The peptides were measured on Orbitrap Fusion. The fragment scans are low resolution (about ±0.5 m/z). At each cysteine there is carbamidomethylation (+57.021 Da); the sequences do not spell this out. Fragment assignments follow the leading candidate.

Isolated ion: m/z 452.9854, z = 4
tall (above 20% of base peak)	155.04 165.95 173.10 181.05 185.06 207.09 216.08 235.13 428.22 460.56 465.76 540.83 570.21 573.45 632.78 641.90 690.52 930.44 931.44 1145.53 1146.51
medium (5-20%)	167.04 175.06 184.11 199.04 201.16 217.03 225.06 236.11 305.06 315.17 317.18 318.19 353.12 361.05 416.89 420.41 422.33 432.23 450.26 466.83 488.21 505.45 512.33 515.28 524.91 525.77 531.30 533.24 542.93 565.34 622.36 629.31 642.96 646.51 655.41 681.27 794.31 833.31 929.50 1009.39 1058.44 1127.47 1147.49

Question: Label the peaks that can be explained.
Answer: 155.04 (y1+ +K[Label:13C(6)15N(2)]); 315.17 (y2+ +C); 570.21 (y5+ +PGT); 833.31 (y7+ +PR[Label:13C(6)15N(4)]); 930.44 (y8+ +P); 465.76 (y8++); 1058.44 (y9+ +Q); 1145.53 (y10+ +S); 573.45 (y10++); 641.90 (y11++ +H); 428.22 (y11+++); 690.52 (y12++ +P); 201.16 (b2+ +LS); 173.10 (a2+); 931.44 (y8+ iso1); 1146.51 (y10+ iso1)

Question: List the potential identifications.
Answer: LSQTPHSQPPR[Label:13C(6)15N(4)]PGTCK[Label:13C(6)15N(2)]
Assignment confidence: firm, 99%
Could also be: none

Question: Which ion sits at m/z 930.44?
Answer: The ion at m/z 930.44 is y8+, corresponding to the last 8 residues (PPRPGTCK), charge 1+.

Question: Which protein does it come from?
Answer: Death domain-associated protein 6 (DAXX, Q9UER7), residues 706 to 721.

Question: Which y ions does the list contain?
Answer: y1, y2, y5, y7, y8, y9, y10, y11 and y12.